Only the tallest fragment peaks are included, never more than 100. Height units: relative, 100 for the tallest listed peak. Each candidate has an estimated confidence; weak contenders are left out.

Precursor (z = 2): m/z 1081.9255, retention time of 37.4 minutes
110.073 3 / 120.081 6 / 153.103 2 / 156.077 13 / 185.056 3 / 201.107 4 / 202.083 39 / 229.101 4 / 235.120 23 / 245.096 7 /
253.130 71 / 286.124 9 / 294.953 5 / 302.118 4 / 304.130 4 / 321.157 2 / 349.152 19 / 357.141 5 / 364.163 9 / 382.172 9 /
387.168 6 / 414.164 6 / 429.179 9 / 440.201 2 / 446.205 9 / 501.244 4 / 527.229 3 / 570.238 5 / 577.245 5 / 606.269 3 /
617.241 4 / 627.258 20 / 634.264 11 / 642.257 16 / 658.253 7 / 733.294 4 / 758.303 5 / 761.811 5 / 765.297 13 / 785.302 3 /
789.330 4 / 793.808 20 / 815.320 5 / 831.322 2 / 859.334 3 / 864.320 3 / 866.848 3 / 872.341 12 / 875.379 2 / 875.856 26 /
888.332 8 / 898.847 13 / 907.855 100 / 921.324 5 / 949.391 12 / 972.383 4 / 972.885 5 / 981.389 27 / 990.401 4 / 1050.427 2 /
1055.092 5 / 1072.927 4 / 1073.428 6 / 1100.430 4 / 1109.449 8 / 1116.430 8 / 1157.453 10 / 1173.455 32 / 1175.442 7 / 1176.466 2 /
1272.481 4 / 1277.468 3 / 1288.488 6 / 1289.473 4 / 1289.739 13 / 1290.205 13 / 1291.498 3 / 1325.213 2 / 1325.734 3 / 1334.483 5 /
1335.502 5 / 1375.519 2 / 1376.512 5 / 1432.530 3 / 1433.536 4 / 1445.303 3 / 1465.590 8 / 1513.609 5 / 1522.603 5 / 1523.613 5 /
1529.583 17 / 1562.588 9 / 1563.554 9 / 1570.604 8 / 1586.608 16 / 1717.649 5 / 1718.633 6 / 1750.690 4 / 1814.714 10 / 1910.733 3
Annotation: y1 156.077 | y2 253.130 | y3 382.172 | y5 570.238 | y6 627.258 | y7 758.303 | y8 815.320 | y9 872.341 | y11 1116.430 | y12 1173.455 | y13 1288.488 | y14 1375.519 | y15 1432.530 | y16 1529.583 | y16++ 765.297 | y17 1586.608 | y17++ 793.808 | y18 1717.649 | y18++ 859.334 | y19 1814.714 | y19++ 907.855 | y20++ 981.389 | b2 202.083 | b3 349.152 | b4 446.205 | b5 577.245 | b6 634.264 | b9 875.379 | b10 990.401 | b20 1910.733 | y2-H2O 235.120 | y3-H2O 364.163 | y12-CH4SO 1109.449 | y16-CH4SO 1465.590 | y16-CH4SO++ 733.294 | y17-CH4SO 1522.603 | y17-CH4SO++ 761.811 | y19-CH4SO++ 875.856 | y19-H2O++ 898.847 | y20-CH4SO++ 949.391 | b2-NH3 185.056 | b4-NH3 429.179 | b6-NH3 617.241 | b10-H2O 972.383 | a3 321.157 | a6 606.269 | precursor-H2O++ 1072.927 | internal PM-CO 201.107 | internal PM 229.101 | internal PM[+15.9949] 245.096 | internal PMG 286.124 | internal GPM[+15.9949] 302.118 | internal PGSD 357.141 | internal PGSDG 414.164 | internal PMGPG 440.201 | internal PMGPGS 527.229 | immonium H 110.073 | immonium F 120.081 | precursor-H2O++ 13C 1073.428 | y15 13C 1433.536 | y17-CH4SO 13C 1523.613
Interpretation: SNFPMGPGSDGPM[+15.9949]GGMGGMEPH - confident, 99%
PTMs: oxidation on M13
Molecular formula: C88H131N25O31S4
Mass error: +1.8 ppm
From protein: Single-stranded DNA-binding protein 3 (SSBP3, Q9BWW4)
Protein positions: 308-329
Neutral mass: 2161.836 Da

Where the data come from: The sample derives from Homo sapiens. The fragments were produced by HCD.